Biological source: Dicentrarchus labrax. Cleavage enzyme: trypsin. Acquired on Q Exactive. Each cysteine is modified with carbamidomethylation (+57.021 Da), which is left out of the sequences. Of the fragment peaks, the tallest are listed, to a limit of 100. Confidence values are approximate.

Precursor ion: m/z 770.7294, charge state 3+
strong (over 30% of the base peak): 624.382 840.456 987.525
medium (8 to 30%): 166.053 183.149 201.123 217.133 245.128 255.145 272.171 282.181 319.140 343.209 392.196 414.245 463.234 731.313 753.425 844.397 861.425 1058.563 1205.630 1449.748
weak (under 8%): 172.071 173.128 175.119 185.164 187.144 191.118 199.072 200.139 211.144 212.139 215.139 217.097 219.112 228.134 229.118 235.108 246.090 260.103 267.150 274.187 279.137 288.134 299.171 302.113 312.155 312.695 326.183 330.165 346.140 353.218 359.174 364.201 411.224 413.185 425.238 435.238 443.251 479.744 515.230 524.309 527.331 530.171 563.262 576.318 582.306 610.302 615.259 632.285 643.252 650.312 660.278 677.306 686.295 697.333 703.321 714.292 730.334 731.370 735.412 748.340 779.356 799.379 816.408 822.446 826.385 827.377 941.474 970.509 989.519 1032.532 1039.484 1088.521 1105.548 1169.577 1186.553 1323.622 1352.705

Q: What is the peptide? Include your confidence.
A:
#1 NGFMNLALPFFAFSEPIAAPR | 0.99

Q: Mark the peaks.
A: 624.382 [y6], 840.456 [y8], 987.525 [y9], 414.245 [y4], 1058.563 [y10], 217.133 [internal-PF-CO], 245.128 [internal-PF], 753.425 [y7], 319.140 [b3], 392.196 [internal-PFF], 272.171 [y2], 463.234 [internal-PFFA], 844.397 [b8-NH3], 861.425 [b8], 183.149 [internal-LP-CO], 1205.630 [y11], 343.209 [y3], 1449.748 [y13], 731.313 [b7-NH3], 255.145 [y2-NH3], 282.181 [internal-ALP], 527.331 [y5], 312.695 [y6++], 175.119 [y1], 1105.548 [b10], 211.144 [internal-LP], 748.340 [b7], 219.112 [internal-FA], 660.278 [b6-NH3], 191.118 [internal-FA-CO], 228.134 [internal-NL], 677.306 [b6], 299.171 [internal-NLA], 610.302 [internal-PFFAF], 1088.521 [b10-NH3], 217.097 [internal-FS-H2O], 302.113 [b3-NH3], 735.412 [y7-H2O], 359.174 [internal-MNL], 411.224 [internal-EPIA], 1352.705 [y12], 822.446 [y8-H2O], 200.139 [internal-NL-CO], 246.090 [internal-MN], 235.108 [internal-FS], 353.218 [internal-PIAA], 326.183 [y3-NH3], 697.333 [internal-PFFAFS], 172.071 [b2], 730.334 [b7-H2O]

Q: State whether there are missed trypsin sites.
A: No missed cleavages.

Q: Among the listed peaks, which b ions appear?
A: b2, b3, b6, b7, b8 and b10.